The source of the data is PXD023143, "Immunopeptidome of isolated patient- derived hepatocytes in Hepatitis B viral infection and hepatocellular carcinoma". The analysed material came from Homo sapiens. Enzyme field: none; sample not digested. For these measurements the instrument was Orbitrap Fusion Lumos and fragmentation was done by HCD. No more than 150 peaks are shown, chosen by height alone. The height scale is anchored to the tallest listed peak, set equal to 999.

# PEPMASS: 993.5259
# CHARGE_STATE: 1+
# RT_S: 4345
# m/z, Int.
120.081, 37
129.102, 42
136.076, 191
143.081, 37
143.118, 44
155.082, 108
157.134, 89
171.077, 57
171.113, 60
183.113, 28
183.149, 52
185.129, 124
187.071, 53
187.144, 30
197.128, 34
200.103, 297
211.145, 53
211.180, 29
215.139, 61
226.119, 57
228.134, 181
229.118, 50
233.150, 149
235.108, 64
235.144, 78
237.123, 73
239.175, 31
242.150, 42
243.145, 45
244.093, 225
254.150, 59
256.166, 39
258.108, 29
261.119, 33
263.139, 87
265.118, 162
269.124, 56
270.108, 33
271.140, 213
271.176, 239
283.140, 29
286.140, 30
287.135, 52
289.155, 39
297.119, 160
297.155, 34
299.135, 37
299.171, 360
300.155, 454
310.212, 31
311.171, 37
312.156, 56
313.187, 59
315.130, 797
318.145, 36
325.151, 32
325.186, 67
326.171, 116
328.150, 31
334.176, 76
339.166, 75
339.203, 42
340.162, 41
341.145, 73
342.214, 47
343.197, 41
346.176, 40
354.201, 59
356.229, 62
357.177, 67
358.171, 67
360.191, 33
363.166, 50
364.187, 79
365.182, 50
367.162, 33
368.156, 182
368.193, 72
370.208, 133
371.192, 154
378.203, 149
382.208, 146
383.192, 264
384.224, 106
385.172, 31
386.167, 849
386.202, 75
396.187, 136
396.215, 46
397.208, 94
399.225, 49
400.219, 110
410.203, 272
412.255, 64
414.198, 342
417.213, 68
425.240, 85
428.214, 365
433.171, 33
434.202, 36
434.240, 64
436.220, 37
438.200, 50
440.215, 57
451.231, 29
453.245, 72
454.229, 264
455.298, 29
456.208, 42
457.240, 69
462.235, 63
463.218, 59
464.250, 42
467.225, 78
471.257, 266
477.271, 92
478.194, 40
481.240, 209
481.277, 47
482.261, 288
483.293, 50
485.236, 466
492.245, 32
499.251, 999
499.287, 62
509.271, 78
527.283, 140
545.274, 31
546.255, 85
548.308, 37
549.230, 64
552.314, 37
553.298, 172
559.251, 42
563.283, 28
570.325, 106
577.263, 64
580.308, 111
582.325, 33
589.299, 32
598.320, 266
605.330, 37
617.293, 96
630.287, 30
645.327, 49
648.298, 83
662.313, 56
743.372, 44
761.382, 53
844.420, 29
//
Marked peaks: {"136.076": "immonium Y", "157.134": "a(2)", "185.129": "b(2)", "200.103": "int. AGA", "215.139": "y(2)-H2O", "228.134": "int. GAV", "233.150": "y(2)", "244.093": "int. DAG", "299.171": "int. AGAV", "300.155": "b(3)", "315.130": "int. DAGA", "334.176": "int. AVY", "343.197": "a(4)", "346.176": "int. VYT-H2O", "357.177": "int. LDAG", "364.187": "int. VYT", "371.192": "b(4)", "378.203": "y(3)-H2O", "396.215": "y(3)", "400.219": "a(5)", "410.203": "b(5)-H2O", "428.214": "b(5)", "471.257": "a(6)", "477.271": "y(4)-H2O", "481.240": "b(6)-H2O", "499.251": "b(6)", "548.308": "y(5)-H2O", "570.325": "a(7)", "580.308": "b(7)-H2O", "598.320": "b(7)", "605.330": "y(6)-H2O", "743.372": "b(8)-H2O", "761.382": "b(8)", "844.420": "b(9)-H2O"}
Peptide call: ALDAGAVYTL
Posterior probability: 99%
Other contenders: none in contention
Modified residues: none | Monoisotopic mass: 992.5179 Da | Mass error: +0.8 ppm | Matched intensity: 41% | Bond coverage: 7 of 9 | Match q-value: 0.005 | Organism: Homo sapiens